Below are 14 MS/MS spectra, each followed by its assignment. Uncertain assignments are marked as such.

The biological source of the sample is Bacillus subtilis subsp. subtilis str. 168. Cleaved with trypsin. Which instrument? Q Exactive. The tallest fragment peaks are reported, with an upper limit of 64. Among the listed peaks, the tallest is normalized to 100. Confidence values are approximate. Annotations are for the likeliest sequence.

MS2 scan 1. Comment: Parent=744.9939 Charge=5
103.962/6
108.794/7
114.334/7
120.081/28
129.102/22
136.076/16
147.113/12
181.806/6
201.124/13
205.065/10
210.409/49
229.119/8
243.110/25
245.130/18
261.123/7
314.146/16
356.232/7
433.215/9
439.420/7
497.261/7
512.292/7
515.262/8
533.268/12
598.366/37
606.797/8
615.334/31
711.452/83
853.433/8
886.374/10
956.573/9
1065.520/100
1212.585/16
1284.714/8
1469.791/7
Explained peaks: 147.113 (y1 +K), 615.334 (y5), 853.433 (y7 +TH), 1065.520 (y9 +PD), 533.268 (y9^2), 1212.585 (y10 +F), 606.797 (y10^2), 598.366 (b5), 711.452 (b6 +L), 356.232 (b6^2), 1469.791 (b13), 129.102 (y1-H2O), 201.124 (int. TV), 243.110 (int. AGN), 245.130 (int. PF), 314.146 (int. AGNA), 120.081 (imm(F))
Sequences that fit:
* RNITILPFSAENIKPGMTVIAGNAFPDTHPEIEK, tentative, 60%
Precursor neutral mass: 3719.933 Da

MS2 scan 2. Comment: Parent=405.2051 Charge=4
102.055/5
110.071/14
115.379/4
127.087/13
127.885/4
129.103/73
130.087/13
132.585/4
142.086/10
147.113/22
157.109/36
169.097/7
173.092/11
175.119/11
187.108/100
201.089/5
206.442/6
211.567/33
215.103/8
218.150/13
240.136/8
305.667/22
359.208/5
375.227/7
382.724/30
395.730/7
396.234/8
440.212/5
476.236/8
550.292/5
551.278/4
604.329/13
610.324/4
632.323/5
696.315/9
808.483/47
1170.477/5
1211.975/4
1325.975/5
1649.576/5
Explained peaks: 147.113 (y1 +K), 218.150 (y2 +A), 476.236 (y4 +EE), 604.329 (y5 +K), 359.208 (y6^2 +I), 215.103 (b2 +DV), 129.103 (y1-H2O), 130.087 (y1-NH3), 187.108 (a2), 102.055 (imm(E))
Sequences that fit:
* DVAEKQDDIKEEAK, good, 90%
Precursor error: +1.2 ppm; Organism: Bacillus subtilis; Precursor neutral mass: 1616.791 Da

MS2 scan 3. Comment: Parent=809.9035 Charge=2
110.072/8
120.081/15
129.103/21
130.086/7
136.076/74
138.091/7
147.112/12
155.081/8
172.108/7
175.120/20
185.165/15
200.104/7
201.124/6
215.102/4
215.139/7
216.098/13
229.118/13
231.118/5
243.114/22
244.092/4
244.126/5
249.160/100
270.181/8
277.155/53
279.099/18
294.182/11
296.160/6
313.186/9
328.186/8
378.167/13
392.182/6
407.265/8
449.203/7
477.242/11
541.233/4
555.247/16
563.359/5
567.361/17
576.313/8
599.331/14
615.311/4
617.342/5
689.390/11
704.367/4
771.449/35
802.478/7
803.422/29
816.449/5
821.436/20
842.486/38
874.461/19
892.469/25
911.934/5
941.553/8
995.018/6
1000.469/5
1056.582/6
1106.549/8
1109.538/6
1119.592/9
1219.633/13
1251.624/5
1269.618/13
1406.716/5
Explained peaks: 147.112 (y1 +K), 229.118 (b2 +VE), 576.313 (b5 +FLS), 704.367 (b6 +Q), 1109.538 (b9 +LYE), 129.103 (y1-H2O), 130.086 (y1-NH3), 201.124 (a2), 120.081 (imm(F)), 136.076 (imm(Y))
Sequences that fit:
* VEFLSQLYEEFSK, good, 90%
Precursor error: -0.1 ppm; Organism: Bacillus subtilis; Precursor neutral mass: 1617.792 Da

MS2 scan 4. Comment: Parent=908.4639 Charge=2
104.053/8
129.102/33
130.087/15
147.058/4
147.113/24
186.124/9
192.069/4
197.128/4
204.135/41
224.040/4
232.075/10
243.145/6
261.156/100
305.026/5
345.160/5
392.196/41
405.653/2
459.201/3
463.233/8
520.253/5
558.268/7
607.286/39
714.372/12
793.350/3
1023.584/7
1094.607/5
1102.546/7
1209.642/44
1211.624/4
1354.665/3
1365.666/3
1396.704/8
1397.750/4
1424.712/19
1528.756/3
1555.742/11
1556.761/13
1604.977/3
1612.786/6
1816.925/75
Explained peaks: 147.113 (y1 +K), 204.135 (y2 +G), 261.156 (y3 +G), 392.196 (y4 +M), 463.233 (y5 +A), 520.253 (y6 +G), 607.286 (y7 +S), 793.350 (y9 +AD), 1102.546 (y12 +PVI), 232.075 (b2 +C[+71.0371]G), 345.160 (b3 +I), 459.201 (b4 +N), 558.268 (b5 +V), 714.372 (b6 +R), 1023.584 (b9 +PVI), 1094.607 (b10 +A), 1209.642 (b11 +D), 1424.712 (b14 +SGA), 1555.742 (b15 +M), 1612.786 (b16 +G), 129.102 (y1-H2O), 130.087 (y1-NH3), 186.124 (y2-H2O), 243.145 (y3-H2O), 147.058 (a1), 197.128 (int. PV), 104.053 (imm(M))
Sequences that fit:
* C[+71.0371]GINVRPVIADSGAMGGK, good, 90%
Organism: Bacillus subtilis; Precursor neutral mass: 1814.913 Da

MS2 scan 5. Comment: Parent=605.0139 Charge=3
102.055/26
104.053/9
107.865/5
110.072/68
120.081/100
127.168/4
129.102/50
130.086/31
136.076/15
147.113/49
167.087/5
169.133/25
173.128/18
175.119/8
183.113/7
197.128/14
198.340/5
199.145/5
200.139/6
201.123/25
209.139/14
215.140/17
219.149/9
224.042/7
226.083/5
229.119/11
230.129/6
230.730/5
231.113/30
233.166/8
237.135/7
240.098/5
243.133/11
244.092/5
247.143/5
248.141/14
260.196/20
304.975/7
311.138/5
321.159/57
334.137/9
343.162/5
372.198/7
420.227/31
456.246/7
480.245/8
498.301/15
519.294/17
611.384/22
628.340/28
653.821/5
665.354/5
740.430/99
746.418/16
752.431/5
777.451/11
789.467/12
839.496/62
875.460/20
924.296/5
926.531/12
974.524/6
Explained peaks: 147.113 (y1 +K), 321.159 (y2 +C[+71.0371]), 420.227 (y3 +V), 519.294 (y4 +V), 746.418 (y6 +NL), 875.460 (y7 +E), 974.524 (y8 +V), 498.301 (b4), 611.384 (b5 +I), 740.430 (b6 +E), 839.496 (b7 +V), 129.102 (y1-H2O), 130.086 (y1-NH3), 343.162 (int. VEN), 456.246 (int. VENL), 102.055 (imm(E))
Sequences that fit:
* RLEVIEVVENLVVC[+71.0371]K, good, 90%
Organism: Bacillus subtilis; Precursor neutral mass: 1812.020 Da

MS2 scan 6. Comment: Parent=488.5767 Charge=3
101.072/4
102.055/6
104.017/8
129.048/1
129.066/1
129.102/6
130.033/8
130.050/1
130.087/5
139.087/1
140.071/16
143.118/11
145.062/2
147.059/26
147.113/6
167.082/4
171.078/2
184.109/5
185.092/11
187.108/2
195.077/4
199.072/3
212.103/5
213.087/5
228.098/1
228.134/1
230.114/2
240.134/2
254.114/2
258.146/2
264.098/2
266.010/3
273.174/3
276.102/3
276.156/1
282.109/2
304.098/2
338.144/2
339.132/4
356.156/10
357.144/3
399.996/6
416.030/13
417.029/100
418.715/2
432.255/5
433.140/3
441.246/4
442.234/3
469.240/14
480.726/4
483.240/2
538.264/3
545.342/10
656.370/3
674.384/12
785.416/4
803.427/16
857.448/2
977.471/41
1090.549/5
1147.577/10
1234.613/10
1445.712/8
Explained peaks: 147.113 (y1 +K), 276.156 (y2 +E), 432.255 (y3 +R), 545.342 (y4 +L), 273.174 (y4^2), 674.384 (y5 +E), 803.427 (y6 +E), 977.471 (y7 +C[+71.0371]), 1090.549 (y8 +I), 1147.577 (y9 +G), 1234.613 (y10 +S), 230.114 (b2 +QT), 129.102 (y1-H2O), 130.087 (y1-NH3), 258.146 (y2-H2O), 656.370 (y5-H2O), 785.416 (y6-H2O), 480.726 (y7-NH3^2), 212.103 (b2-H2O), 213.087 (b2-NH3), 356.156 (b4-H2O), 357.144 (b4-NH3), 469.240 (b5-H2O), 101.072 (a1), 433.140 (int. C[+71.0371]EE), 102.055 (imm(E))
Sequences that fit:
* QTSGIC[+71.0371]EELREK, good, 90%
Organism: Bacillus subtilis; Precursor neutral mass: 1462.708 Da

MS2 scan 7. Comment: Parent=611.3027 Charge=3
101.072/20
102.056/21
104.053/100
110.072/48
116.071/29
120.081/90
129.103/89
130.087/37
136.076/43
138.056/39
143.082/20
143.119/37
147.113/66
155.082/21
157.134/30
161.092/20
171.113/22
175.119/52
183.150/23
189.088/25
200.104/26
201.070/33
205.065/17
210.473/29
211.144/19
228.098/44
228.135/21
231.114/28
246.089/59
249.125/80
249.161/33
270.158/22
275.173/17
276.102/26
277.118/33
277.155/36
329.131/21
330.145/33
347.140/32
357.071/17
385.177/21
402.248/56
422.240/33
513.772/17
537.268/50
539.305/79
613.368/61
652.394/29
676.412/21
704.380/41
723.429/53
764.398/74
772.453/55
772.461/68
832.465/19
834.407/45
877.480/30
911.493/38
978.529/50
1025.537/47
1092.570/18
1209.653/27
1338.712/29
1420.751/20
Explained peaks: 175.119 (y1 +R), 402.248 (y4 +GGL), 539.305 (y5 +H), 270.158 (y5^2), 652.394 (y6 +L), 723.429 (y7 +A), 911.493 (y9 +GM), 1025.537 (y10 +N), 1209.653 (y12 +AL), 277.118 (b2 +EF), 1420.751 (y15-CH4SO), 330.145 (b3-H2O), 102.056 (a1), 249.125 (a2), 200.104 (int. GAA), 228.135 (int. GGL), 276.102 (int. AM[Oxidation]G), 347.140 (int. AM[Oxidation]GA), 104.053 (imm(M)), 110.072 (imm(H)), 120.081 (imm(F))
Sequences that fit:
* EFAM[Oxidation]GAALNGMALHGGLR, firm, 99%
Precursor error: -0.3 ppm; Organism: Bacillus subtilis; Precursor neutral mass: 1830.886 Da

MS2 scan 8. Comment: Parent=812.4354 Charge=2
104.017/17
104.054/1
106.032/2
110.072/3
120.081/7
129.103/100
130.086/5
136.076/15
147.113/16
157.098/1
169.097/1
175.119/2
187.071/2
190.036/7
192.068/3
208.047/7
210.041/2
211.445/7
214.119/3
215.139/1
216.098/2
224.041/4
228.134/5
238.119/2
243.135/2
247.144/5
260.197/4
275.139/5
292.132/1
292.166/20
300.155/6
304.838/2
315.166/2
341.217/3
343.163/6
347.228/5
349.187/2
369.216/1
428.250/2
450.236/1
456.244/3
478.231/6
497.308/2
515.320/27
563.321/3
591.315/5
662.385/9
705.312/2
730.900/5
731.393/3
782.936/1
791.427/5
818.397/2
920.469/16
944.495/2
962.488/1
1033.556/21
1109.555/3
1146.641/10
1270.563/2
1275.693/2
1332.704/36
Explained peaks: 147.113 (y1 +K), 260.197 (y2 +L), 347.228 (y3 +S), 515.320 (y5 +PA), 662.385 (y6 +F), 791.427 (y7 +E), 920.469 (y8 +E), 1033.556 (y9 +I), 1146.641 (y10 +I), 1275.693 (y11 +E), 1332.704 (y12 +G), 730.900 (y13^2 +K), 292.166 (b2 +YK), 349.187 (b3 +G), 478.231 (b4 +E), 591.315 (b5 +I), 962.488 (b8 +IEE), 1109.555 (b9 +F), 129.103 (y1-H2O), 130.086 (y1-NH3), 497.308 (y5-H2O), 275.139 (b2-NH3), 450.236 (a4), 563.321 (a5), 169.097 (int. PA), 187.071 (int. GE), 215.139 (int. EI-CO), 243.135 (int. EI), 300.155 (int. GEI), 315.166 (int. KGE), 369.216 (int. PASL), 428.250 (int. KGEI), 120.081 (imm(F)), 136.076 (imm(Y))
Sequences that fit:
* YKGEIIEEFPASLK, firm, 99%
Precursor error: +0.4 ppm; Organism: Bacillus subtilis; Precursor neutral mass: 1622.856 Da

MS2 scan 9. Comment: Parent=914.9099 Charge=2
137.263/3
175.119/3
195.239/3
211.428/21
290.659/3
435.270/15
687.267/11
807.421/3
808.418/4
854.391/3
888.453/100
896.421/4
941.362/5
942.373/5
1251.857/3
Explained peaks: 888.453 (y8), 941.362 (b7), 942.373 (b7+i)
Sequences that fit:
* MFC[+71.0371]KEC[+71.0371]GQKNNEGAK, tentative, 60%
Precursor neutral mass: 1827.805 Da

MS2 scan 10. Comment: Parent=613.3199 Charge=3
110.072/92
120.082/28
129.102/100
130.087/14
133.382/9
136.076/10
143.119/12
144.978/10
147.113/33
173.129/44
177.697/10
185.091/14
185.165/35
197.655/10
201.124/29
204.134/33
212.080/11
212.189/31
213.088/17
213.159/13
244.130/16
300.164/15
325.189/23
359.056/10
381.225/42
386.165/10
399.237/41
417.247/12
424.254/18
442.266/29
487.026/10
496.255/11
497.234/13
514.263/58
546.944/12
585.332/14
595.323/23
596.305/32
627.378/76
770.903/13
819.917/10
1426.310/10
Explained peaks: 147.113 (y1 +K), 204.134 (y2 +G), 417.247 (y4 +NV), 627.378 (y6 +PL), 514.263 (y14^3), 201.124 (b2 +IS), 129.102 (y1-H2O), 130.087 (y1-NH3), 399.237 (y4-H2O), 173.129 (a2), 325.189 (int. PLN), 424.254 (int. PLNV), 110.072 (imm(H)), 120.082 (imm(F))
Sequences that fit:
* ISPDKDVDGFHPLNVGK, good, 90%
Precursor error: +0.5 ppm; Organism: Bacillus subtilis; Precursor neutral mass: 1836.938 Da

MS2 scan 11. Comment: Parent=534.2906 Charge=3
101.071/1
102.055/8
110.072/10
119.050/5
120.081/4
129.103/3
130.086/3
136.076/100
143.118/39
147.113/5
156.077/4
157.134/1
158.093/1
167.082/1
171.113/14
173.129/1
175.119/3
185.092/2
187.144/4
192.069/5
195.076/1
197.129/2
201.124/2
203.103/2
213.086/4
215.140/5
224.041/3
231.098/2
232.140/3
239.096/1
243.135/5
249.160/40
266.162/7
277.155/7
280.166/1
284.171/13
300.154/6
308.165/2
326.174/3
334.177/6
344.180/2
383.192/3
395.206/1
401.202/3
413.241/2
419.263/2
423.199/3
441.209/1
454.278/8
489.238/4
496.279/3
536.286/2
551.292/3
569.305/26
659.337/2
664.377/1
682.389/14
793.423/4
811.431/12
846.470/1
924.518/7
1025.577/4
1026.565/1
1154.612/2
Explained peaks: 147.113 (y1 +K), 171.113 (b2 +LG), 383.192 (b4 +DP), 496.279 (b5 +I), 129.103 (y1-H2O), 130.086 (y1-NH3), 277.155 (y2-NH3), 143.118 (a2), 102.055 (imm(E)), 120.081 (imm(F))
Sequences that fit:
* LGDPIEINALAEAFK, good, 90%
Precursor error: -0.5 ppm; Organism: Bacillus subtilis; Precursor neutral mass: 1599.850 Da

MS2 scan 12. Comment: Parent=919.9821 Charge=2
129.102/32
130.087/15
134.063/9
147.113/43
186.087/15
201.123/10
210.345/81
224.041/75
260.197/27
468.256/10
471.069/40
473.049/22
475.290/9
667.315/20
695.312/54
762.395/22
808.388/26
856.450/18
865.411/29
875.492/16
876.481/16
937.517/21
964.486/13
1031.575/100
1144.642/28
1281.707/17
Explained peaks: 147.113 (y1 +K), 260.197 (y2 +I), 475.290 (y4 +NT), 762.395 (y7 +GTE), 875.492 (y8 +I), 1031.575 (y10 +GV), 1144.642 (y11 +I), 1281.707 (y12 +H), 201.123 (b2 +VT), 695.312 (b6), 808.388 (b7 +I), 865.411 (b8 +G), 964.486 (b9 +V), 129.102 (y1-H2O), 130.087 (y1-NH3), 667.315 (a6)
Sequences that fit:
* VTDNQHIGVIGTENTIK, firm, 99%
Precursor error: -2.0 ppm; Organism: Bacillus subtilis; Precursor neutral mass: 1837.950 Da

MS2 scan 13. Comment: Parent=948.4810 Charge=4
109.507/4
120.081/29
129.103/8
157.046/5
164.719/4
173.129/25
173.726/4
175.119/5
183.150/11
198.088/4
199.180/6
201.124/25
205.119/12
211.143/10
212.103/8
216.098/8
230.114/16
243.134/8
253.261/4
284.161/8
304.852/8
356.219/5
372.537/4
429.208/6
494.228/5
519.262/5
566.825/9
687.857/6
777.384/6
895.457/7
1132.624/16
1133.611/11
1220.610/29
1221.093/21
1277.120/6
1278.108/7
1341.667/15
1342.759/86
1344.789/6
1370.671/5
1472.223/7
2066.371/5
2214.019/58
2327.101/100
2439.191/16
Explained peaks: 205.119 (y2 +VS), 519.262 (b5), 494.228 (b9^2), 429.208 (b12^3 +LQG), 2214.019 (b20), 2327.101 (b21 +I), 1220.610 (b22^2 +L), 1341.667 (b24^2 +LE), 356.219 (int. EIL), 120.081 (imm(F))
Sequences that fit:
* RGFGTHAEMLQGETLDRNAEILLEFLNTQTVTVS, tentative, 60%
Precursor neutral mass: 3789.895 Da

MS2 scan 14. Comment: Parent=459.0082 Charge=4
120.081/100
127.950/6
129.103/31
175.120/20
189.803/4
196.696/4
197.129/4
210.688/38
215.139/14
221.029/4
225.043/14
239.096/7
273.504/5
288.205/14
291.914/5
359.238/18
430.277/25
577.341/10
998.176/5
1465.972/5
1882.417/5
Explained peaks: 175.120 (y1 +R), 288.205 (y2 +L), 359.238 (y3 +A), 430.277 (y4 +A), 577.341 (y5 +F), 215.139 (a2), 120.081 (imm(F))
Sequences that fit:
* EILKGEKEDITFAALR, good, 90%
Precursor error: -0.4 ppm; Organism: Bacillus subtilis; Precursor neutral mass: 1832.004 Da